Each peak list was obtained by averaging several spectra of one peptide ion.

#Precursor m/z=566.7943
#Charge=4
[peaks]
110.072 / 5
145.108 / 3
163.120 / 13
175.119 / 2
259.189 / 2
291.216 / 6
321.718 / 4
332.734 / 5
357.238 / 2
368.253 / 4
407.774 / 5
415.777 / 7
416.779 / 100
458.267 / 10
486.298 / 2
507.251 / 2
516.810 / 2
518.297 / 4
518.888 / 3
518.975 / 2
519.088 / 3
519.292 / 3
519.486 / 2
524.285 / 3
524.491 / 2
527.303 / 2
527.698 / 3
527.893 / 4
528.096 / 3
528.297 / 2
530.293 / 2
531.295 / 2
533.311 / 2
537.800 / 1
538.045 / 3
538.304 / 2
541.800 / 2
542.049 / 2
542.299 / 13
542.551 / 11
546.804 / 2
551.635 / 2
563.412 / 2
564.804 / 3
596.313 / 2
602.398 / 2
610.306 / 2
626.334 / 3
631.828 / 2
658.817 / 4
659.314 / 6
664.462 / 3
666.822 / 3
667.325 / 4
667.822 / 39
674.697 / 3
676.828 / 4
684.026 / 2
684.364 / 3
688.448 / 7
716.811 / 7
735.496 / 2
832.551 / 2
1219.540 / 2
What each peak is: 145.108 = tag ion; 291.216 = y1; 321.718 = b3-H3PO4++; 332.734 = y3++; 357.238 = b4-H3PO4++; 368.253 = y4++; 407.774 = y5-H2O++; 416.779 = y5++; 458.267 = b6-H3PO4++; 507.251 = b6++; 530.293 = b8-H3PO4++; 542.299 = precursor-H3PO4++++; 542.551 = precursor-H3PO4++++ 13C; 563.412 = y2; 610.306 = b9-H3PO4++; 626.334 = y9++; 664.462 = y3; 667.822 = b10-H3PO4++; 716.811 = b10++; 735.496 = y4; 832.551 = y5
Best hit: [+144.1021]-RK[+144.1021]S[+79.9663]ASDSGC[+57.0215]DPATK[+144.1021]K[+144.1021]
Conf.: 95%
Molecular formula: C79[13C]12H159N26[15N]4O32PS
Calculated monoisotopic mass: 2263.1479 Da
Bonds covered: 6 of 14
Organism: Mus musculus
Order taken from the database: R1-D6, S7-D10

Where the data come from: Taxonomy: Mus musculus. Fragmentation was done with HCD.